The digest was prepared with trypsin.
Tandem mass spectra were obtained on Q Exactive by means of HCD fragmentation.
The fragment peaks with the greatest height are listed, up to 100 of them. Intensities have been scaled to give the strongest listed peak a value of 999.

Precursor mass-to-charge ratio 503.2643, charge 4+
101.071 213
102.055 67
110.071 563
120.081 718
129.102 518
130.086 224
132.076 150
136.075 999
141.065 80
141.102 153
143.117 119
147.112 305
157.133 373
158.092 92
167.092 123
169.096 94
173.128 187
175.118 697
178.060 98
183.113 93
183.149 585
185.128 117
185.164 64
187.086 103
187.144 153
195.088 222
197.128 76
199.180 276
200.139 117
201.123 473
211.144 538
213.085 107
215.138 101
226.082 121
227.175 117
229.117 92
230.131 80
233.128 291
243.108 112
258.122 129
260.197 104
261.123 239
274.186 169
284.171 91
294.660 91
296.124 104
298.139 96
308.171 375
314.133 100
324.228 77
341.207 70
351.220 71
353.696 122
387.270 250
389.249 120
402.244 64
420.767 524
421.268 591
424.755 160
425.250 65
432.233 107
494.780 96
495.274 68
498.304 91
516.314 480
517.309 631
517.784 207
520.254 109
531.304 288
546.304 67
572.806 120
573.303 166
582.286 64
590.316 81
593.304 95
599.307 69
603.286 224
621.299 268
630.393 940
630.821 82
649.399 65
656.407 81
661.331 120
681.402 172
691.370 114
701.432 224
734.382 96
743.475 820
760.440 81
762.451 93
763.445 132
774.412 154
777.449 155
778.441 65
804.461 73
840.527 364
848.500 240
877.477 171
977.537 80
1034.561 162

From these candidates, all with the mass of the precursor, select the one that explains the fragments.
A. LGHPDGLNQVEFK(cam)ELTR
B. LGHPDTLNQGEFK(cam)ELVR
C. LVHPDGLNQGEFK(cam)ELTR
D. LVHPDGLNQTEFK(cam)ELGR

B fits best. b and y ions with a match: 4 for A, 15 for B, 2 for C and 1 for D.

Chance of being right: 0.90
Peak assignments: 101.07: immonium Q, 102.06: immonium E, 110.07: immonium H, 120.08: immonium F, 143.12: a2, 158.09: y1-NH3, 175.12: y1, 274.19: y2, 296.12: internal-PDT-H2O, 308.17: b3, 314.13: internal-PDT, 351.22: y5^2+, 387.27: y3, 424.76: y6^2+, 498.30: y4-H2O, 516.31: y4, 517.78: y8^2+, 520.25: b5, 572.81: y9-H2O^2+, 573.30: y9-NH3^2+, 593.30: a6, 603.29: b6-H2O, 621.30: b6, 701.43: y5, 734.38: b7, 848.50: y6, 977.54: y7, 1034.56: y8